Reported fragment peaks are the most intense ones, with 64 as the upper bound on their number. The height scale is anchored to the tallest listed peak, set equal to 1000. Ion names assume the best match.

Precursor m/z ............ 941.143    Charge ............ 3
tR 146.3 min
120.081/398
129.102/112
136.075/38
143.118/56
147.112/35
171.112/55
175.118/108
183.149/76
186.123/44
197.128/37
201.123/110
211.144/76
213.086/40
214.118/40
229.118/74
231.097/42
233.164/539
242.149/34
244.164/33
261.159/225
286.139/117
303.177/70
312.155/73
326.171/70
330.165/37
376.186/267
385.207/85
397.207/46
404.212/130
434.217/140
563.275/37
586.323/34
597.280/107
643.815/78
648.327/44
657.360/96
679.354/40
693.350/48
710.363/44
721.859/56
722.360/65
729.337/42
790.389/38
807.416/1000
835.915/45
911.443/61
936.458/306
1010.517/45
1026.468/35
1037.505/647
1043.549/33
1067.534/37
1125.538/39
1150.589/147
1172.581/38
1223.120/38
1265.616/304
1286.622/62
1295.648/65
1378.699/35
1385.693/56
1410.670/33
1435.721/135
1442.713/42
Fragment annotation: y1 +R 175.118, y2 +Q 303.177, y3 +M 434.217, y4 +Y 597.280, y5 +L 710.363, y6 +P 807.416, y6(2+) 404.212, y7 +E 936.458, y8 +T 1037.505, y9 +I 1150.589, y10 +D 1265.616, y11 +I 1378.699, y12 +G 1435.721, y21(2+) 1223.120, b2 +FI 261.159, b3 +D 376.186, b5 +PL 586.323, b6 +A 657.360, b10 1172.581, b11 +N 1286.622, b11(2+) 643.815, b12 +V 1385.693, b12(2+) 693.350, b13 +G 1442.713, b13(2+) 721.859, b15(2+) +ID 835.915, y6-17 790.389, a2 233.164, int GI-28 143.118, int GI 171.112, int PL-28 183.149, int NV-28 186.123, int ID-28 201.123, int PL 211.144, int DP 213.086, int NV 214.118, int ID 229.118, int TE 231.097, int GID 286.139, int DIT-18 312.155, int IDP 326.171, int DIT 330.165, int VGID 385.207, int DPLA 397.207, Imm-F 120.081, Imm-Y 136.075, b13(2+) 13C 722.360
Best candidate: FIDPLAKEEENVGIDITEPLYMQR picked at isotope +1
Probability: 0.90
Mods: none
Theoretical neutral mass: 2819.4051 Da
Share of listed intensity explained: 89%
From protein: DNA replication licensing factor MCM4 (MCM4, P33991)
Residues whose order the peaks leave open: F1-I2, P4-L5, K7-E10

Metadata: Sample species: Homo sapiens. Proteins were digested with trypsin. Note that fragmentation was by HCD.